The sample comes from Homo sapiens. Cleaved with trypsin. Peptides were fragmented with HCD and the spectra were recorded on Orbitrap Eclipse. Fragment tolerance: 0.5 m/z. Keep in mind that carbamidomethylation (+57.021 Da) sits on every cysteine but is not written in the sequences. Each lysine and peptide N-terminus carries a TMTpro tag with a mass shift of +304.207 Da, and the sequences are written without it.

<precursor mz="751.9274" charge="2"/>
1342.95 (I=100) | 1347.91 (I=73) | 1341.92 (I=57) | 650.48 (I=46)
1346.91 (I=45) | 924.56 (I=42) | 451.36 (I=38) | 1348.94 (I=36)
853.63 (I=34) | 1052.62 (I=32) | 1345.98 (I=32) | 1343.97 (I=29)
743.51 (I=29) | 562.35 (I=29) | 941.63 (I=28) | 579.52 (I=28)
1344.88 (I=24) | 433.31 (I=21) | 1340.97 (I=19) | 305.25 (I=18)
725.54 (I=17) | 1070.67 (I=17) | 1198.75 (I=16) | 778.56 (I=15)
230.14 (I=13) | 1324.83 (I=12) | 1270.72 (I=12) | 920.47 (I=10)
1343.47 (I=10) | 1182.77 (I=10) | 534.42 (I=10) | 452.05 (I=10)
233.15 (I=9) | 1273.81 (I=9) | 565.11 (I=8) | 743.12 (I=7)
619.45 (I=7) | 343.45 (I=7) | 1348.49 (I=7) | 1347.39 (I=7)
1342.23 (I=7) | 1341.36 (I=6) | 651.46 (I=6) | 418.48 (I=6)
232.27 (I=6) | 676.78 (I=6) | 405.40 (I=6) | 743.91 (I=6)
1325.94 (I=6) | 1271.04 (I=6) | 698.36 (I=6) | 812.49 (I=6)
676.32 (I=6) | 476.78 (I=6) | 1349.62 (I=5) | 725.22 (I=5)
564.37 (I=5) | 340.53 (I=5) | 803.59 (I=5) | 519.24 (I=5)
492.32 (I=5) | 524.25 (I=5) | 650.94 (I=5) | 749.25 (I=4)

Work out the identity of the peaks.
451.36 -> y1 +K, 579.52 -> y2 +Q, 650.48 -> y3 +A, 778.56 -> y4 +Q, 941.63 -> y5 +Y, 1070.67 -> y6 +E, 433.31 -> b1 +Q, 562.35 -> b2 +E, 725.54 -> b3 +Y, 853.63 -> b4 +Q, 924.56 -> b5 +A, 1052.62 -> b6 +Q, 405.40 -> a1, 534.42 -> a2, 743.12 -> precursor-H2O^2

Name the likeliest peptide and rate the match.
QEYQAQK
Assignment confidence: very strong
Other possibilities: none found

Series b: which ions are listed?
b1, b2, b3, b4, b5 and b6.

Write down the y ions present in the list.
y1, y2, y3, y4, y5 and y6.